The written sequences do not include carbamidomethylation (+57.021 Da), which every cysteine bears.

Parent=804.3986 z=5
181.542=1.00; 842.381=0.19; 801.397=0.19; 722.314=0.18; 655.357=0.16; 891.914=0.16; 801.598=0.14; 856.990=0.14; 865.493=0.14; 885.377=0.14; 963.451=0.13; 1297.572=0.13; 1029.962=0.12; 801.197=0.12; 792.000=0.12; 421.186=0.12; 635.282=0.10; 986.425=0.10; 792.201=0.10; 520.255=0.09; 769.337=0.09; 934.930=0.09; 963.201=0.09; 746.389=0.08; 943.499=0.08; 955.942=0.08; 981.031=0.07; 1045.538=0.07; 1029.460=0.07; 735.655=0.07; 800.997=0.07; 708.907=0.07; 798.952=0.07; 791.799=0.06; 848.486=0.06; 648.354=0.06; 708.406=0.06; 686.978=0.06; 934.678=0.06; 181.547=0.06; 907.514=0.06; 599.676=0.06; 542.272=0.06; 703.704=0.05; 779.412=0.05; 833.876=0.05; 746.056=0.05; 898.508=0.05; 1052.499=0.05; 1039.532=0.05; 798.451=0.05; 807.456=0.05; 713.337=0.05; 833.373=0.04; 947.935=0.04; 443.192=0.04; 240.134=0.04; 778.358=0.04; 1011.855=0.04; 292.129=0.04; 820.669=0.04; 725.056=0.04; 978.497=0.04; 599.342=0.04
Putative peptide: YQIHIPLPPKIDPTVTM(+15.99)M(+15.99)QVEEKPDVTYSDVGGCK - confident
PTMs: oxidation on M17 and oxidation on M18 | Calculated mass: 4016.9574 Da | Intensity explained: 59% | Bonds covered: 21 of 34 | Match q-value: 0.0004 | Protein match: 26S proteasome regulatory subunit 7 (PSMC2, P35998) | Protein positions: 147-181 | Organism: Homo sapiens
Fragment matches:
421.19: y4
520.26: y5 +V
635.28: y6 +D
722.31: y7 +S
885.38: y8 +Y
443.19: y8(2+)
986.43: y9 +T
1297.57: y12 +PDV
713.34: y13(2+) +K
842.38: y15(2+) +EE
891.91: y16(2+) +V
955.94: y17(2+) +Q
1029.46: y18(2+) +M(+15.99)
735.66: y19(3+) +M(+15.99)
769.34: y20(3+) +T
292.13: b2 +YQ
542.27: b4 +IH
655.36: b5 +I
865.49: b7 +PL
708.41: b12(2+)
807.46: b14(2+) +PT
856.99: b15(2+) +V
907.51: b16(2+) +T
981.03: b17(2+) +M(+15.99)
746.06: b19(3+) +M(+15.99)Q
978.50: b25(3+)
833.37: y15-H2O(2+)
798.45: b14-H2O(2+)
898.51: b16-H2O(2+)
1045.54: b18-H2O(2+)
801.00: precursor-NH3(5+)
708.91: b12(2+) iso1
746.39: b19(3+) iso1
798.95: b14-H2O(2+) iso1
801.20: precursor-NH3(5+) iso1
801.40: precursor-NH3(5+) iso2
801.60: precursor-NH3(5+) iso3
833.88: y15-H2O(2+) iso1
1029.96: y18(2+) iso1

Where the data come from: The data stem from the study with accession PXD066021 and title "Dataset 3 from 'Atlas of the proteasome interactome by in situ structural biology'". Sampled organism(s): Homo sapiens. Proteasomes in HCT116 cells with a biotin-tagged RPN11 subunit were crosslinked in situ with SDA and UV light. Crosslinked proteasomes were pulled down and analysed by crosslinking mass spectrometry to map interactions. Crosslinked peptides were enriched by size-exclusion and strong cation exchange fractionation. The digest was prepared with trypsin. The experiment used Orbitrap Eclipse as its mass spectrometer.